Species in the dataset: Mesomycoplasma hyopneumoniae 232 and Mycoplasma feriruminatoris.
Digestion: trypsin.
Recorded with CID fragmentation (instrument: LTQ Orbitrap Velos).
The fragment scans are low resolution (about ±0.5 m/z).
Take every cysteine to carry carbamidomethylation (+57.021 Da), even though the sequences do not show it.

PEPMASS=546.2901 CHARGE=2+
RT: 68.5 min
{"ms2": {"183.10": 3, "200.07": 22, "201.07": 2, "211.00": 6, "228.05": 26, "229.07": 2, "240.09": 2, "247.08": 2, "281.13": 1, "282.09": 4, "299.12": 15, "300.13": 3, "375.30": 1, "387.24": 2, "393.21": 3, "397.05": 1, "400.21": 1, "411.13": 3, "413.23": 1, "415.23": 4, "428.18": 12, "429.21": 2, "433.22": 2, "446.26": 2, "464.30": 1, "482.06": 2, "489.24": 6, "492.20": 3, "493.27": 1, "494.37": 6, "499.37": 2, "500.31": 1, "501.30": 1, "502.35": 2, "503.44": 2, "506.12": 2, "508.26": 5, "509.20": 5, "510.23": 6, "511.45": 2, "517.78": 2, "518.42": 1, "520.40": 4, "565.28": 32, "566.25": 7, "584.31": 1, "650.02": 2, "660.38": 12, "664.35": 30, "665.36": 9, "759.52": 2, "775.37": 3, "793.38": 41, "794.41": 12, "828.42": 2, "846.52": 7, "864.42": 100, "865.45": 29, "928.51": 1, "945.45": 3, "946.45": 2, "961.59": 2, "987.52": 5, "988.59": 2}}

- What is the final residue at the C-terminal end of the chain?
  Lysine, K.

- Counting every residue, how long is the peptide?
  The peptide is 10 residues long.

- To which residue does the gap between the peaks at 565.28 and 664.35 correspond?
  The gap equals 99.07 and corresponds to valine (V), which has a residue mass of 99.07.

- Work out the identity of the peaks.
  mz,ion
393.21,y3+ +FVK
508.26,y4+ +D
565.28,y5+ +G
664.35,y6+ +V
793.38,y7+ +E
864.42,y8+ +A
489.24,y9++ +L
228.05,b2+ +NL
299.12,b3+ +A
428.18,b4+ +E
584.31,b6+ +VG
945.45,b9+ +DFV
775.37,y7-H2O+
211.00,b2-NH3+
282.09,b3-NH3+
411.13,b4-NH3+
509.20,b5-H2O+
510.23,b5-NH3+
200.07,a2+
429.21,b4+ iso1
665.36,y6+ iso1
794.41,y7+ iso1
865.45,y8+ iso1
946.45,b9+ iso1

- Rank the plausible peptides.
  NLAEVGDFVK
Confidence in the match: 0.99

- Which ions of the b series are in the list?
  b2, b3, b4, b6 and b9.

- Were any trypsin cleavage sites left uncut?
  No missed cleavages.

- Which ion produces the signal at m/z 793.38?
  m/z 793.38 is assigned as y7+, that is, the last 7 residues (EVGDFVK), charge 1+.

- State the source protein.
  Small ribosomal subunit protein uS17 (rpsQ, Q601K5, Mesomycoplasma hyopneumoniae), residues 64 to 73.